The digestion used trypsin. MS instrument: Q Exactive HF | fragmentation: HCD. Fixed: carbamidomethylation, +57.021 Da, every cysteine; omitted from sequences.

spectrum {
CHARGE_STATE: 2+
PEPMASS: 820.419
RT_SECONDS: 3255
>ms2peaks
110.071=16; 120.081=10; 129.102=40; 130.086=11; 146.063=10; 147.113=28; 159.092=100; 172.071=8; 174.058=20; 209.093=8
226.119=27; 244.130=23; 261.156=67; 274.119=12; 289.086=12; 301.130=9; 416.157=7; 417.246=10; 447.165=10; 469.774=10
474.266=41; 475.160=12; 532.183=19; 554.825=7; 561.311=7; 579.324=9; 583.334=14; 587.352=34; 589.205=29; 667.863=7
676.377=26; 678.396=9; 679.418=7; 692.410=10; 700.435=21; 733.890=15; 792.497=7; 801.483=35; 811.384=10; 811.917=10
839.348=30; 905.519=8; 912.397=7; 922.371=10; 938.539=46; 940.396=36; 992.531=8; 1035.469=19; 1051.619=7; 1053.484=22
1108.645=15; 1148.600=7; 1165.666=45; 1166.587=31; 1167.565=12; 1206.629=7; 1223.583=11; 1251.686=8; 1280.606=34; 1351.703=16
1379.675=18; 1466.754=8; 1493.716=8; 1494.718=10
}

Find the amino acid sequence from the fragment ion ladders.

The uncharged mass of the precursor at m/z 820.419 (2+) is 1638.823 Da.

y series from the C-terminal end, starting value H2O + H+ (19.018):
y1 147.113: +128.095 = K
y2 261.156: +114.043 = N
y? 417.246: +156.090 = a gap, perhaps R, or G + V
y? 474.266: +57.020 = G
y? 587.352: +113.086 = L/I
y? 700.435: +113.083 = L/I
y? 801.483: +101.048 = T
y? 938.539: +137.056 = H
y? 1051.619: +113.080 = L/I
y? 1108.645: +57.026 = G
y? 1165.666: +57.021 = G
y? 1466.754: +301.088 = a gap, perhaps D + W
Intact peptide (MH+) less the final y ion: 173.08 = M with the terminal +42.01

b series read N-terminus first; origin at a proton (1.007):
b1 174.058: +173.051 = M with the terminal +42.01
b2 289.086: +115.028 = D
b3 475.160: +186.074 = W
b4 532.183: +57.023 = G
b5 589.205: +57.022 = G
b7 839.348: +250.143 = a gap, perhaps H + L/I
b8 940.396: +101.048 = T
b9 1053.484: +113.088 = L/I
b11 1223.583: +170.099 = a gap, perhaps A + V, or G + L/I
b12 1280.606: +57.023 = G
b13 1379.675: +99.069 = V
b14 1493.716: +114.041 = N
End of the b ladder to MH+ - H2O: 128.10 = K

(ac)-MDWGGLHTILGGVNK matches; calculated mass 1638.819 Da. Note that the steps do not separate L from I.

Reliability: 0.99
Peaks accounted for: 110.07 -> immonium H | 129.10 -> y1-H2O | 130.09 -> y1-NH3 | 146.06 -> a1 | 147.11 -> y1 | 159.09 -> immonium W | 174.06 -> b1 | 244.13 -> y2-NH3 | 261.16 -> y2 | 289.09 -> b2 | 301.13 -> int. WGG | 416.16 -> int. DWGG | 417.25 -> y4 | 447.17 -> a3 | 469.77 -> y9²⁺ | 474.27 -> y5 | 475.16 -> b3 | 532.18 -> b4 | 554.83 -> y11²⁺ | 583.33 -> y12²⁺ | 587.35 -> y6 | 589.21 -> b5 | 667.86 -> y13-NH3²⁺ | 676.38 -> y13²⁺ | 700.44 -> y7 | 733.89 -> y14²⁺ | 801.48 -> y8 | 839.35 -> b7 | 912.40 -> a8 | 938.54 -> y9 | 940.40 -> b8 | 1035.47 -> b9-H2O | 1051.62 -> y10 | 1053.48 -> b9 | 1108.65 -> y11 | 1165.67 -> y12 | 1223.58 -> b11 | 1280.61 -> b12 | 1379.68 -> b13 | 1466.75 -> y14 | 1493.72 -> b14 | 1494.72 -> b14 13C